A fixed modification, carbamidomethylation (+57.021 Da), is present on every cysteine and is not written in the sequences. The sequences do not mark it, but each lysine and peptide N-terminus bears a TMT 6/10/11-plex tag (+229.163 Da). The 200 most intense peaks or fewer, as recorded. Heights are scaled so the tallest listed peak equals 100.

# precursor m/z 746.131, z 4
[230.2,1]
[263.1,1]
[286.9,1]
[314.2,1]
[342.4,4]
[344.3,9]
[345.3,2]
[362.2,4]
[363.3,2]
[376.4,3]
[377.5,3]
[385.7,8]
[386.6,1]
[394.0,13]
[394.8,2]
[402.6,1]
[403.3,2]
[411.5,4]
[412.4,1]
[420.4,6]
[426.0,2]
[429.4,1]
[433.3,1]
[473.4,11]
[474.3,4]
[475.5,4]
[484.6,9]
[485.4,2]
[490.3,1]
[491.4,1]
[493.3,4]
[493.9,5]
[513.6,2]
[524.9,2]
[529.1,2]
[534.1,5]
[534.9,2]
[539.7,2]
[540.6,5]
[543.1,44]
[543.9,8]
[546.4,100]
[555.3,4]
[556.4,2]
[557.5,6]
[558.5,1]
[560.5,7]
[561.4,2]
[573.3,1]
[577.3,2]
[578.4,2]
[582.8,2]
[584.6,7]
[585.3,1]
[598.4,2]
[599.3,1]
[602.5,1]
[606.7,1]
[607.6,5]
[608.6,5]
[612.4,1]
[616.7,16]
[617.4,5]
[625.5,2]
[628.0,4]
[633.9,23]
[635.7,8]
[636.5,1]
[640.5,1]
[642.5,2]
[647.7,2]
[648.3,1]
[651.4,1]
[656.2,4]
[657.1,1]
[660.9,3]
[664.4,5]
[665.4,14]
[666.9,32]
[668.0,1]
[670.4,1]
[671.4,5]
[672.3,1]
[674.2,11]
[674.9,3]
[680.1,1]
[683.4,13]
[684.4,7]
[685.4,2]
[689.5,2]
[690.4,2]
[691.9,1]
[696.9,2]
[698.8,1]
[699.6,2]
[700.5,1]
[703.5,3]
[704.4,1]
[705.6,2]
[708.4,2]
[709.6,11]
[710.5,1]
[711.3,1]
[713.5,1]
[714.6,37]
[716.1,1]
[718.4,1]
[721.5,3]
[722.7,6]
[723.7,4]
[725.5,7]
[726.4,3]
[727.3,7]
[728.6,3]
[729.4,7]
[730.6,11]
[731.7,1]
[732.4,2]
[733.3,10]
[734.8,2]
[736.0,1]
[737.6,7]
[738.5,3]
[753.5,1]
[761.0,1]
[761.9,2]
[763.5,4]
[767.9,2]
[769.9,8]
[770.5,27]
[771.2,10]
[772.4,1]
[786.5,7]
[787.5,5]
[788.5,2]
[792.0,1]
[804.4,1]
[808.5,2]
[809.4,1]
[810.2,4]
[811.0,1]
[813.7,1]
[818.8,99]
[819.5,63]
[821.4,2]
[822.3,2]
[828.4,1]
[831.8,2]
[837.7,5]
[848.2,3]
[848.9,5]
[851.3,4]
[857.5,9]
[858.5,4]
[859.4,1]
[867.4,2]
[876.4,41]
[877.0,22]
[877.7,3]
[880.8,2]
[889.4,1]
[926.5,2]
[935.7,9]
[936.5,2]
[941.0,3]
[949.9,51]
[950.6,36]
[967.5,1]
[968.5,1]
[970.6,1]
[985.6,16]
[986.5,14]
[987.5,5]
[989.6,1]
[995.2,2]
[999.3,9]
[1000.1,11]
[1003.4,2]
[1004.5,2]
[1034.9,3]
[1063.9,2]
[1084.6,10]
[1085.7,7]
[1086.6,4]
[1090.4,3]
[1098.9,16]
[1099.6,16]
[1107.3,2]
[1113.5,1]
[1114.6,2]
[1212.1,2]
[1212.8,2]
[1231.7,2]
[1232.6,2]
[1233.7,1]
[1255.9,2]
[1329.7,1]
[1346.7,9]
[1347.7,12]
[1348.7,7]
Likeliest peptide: NPNQSSQVM(ox)DPPTARPTEPESPK
Confidence: 0.99
Chemical formula: C120[13C]8H207N33[15N]2O44S | Theoretical neutral mass: 2980.4966 Da | Intensity explained: 44% | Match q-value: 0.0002 | Species: Homo sapiens | Neutral mass: 2980.495 Da | Residues whose order the peaks leave open: P2-N3, T13-A14, R15-E18, P19-E20
Assigned peaks:
344.3 → b1+
376.4 → y1+
394.0 → y5++
473.4 → y2+
474.3 → y2+ M+1
543.1 → b8++
546.4 → y13+++
555.3 → b3+
556.4 → b3+ M+1
560.5 → y3+
561.4 → y3+ M+1
635.7 → y9++
665.4 → b4-H2O+
674.2 → b10++
683.4 → b4+
684.4 → b4+ M+1
721.5 → y11++
770.5 → b5+
786.5 → y5+
818.8 → y13++
857.5 → b6+
858.5 → b6+ M+1
876.4 → y14++
949.9 → y15++
985.6 → b7+
999.3 → y16++
1084.6 → b8+
1085.7 → b8+ M+1
1098.9 → b18++
1231.7 → b9+
1232.6 → b9+ M+1
1346.7 → b10+

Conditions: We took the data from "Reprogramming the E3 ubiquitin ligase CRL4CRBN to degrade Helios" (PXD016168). The biological source of the sample is Homo sapiens. Experimental condition: run type: fraction series; strain: Jurkat; material: cells; health: T-cell acute lymphoblastic leukemia cell line; time: 4 hours; tmt channels: vehicle (DMSO) x3, ALV1 1 µM, ALV2 1 µM; fraction: 15. Enzyme: trypsin. The measurements used Orbitrap Fusion Lumos as the mass spectrometer and CID for fragmentation. The fragment scans are low resolution (about ±0.5 m/z).